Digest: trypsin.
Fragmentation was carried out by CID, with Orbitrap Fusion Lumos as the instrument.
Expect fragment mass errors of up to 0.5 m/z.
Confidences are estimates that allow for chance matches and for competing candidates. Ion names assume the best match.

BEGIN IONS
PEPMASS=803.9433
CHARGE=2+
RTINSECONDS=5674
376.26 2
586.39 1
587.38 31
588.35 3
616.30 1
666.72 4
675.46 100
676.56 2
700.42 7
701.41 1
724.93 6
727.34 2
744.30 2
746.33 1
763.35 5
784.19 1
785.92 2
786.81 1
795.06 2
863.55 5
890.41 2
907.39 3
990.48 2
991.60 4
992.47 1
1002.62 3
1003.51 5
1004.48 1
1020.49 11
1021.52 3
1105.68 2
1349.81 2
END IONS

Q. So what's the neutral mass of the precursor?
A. 1605.872 Da, i.e. (m/z − 1.00728) × 2.

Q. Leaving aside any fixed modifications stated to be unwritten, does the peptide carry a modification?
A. Yep: a TMT 6/10/11-plex tag on K12.

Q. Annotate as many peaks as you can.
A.
- 675.46: y9 2+
- 587.38: y3
- 1020.49: b9
- 700.42: y4
- 724.93: y10 2+
- 863.55: y5
- 1003.51: b9-NH3
- 991.60: y6
- 1002.62: b9-H2O
- 1021.52: b9 M+1
- 907.39: b8
- 1349.81: y9
- 890.41: b8-NH3
- 727.34: b7-NH3
- 376.26: y1
- 616.30: b6
- 1004.48: b9-NH3 M+1
- 701.41: y4 M+1

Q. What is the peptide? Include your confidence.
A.
#1 SAVPFNQYLPNK[+229.1629]	near certain

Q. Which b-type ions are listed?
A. b6, b8 and b9.

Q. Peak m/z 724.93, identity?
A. What appears at m/z 724.93 is y10 2+, namely the last 10 residues (VPFNQYLPNK), charge 2+.

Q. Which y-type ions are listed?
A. y1, y3, y4, y5, y6, y9 and y10.

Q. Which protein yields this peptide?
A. LIM and calponin homology domains-containing protein 1 (LIMCH1, Q9UPQ0), residues 262 to 273.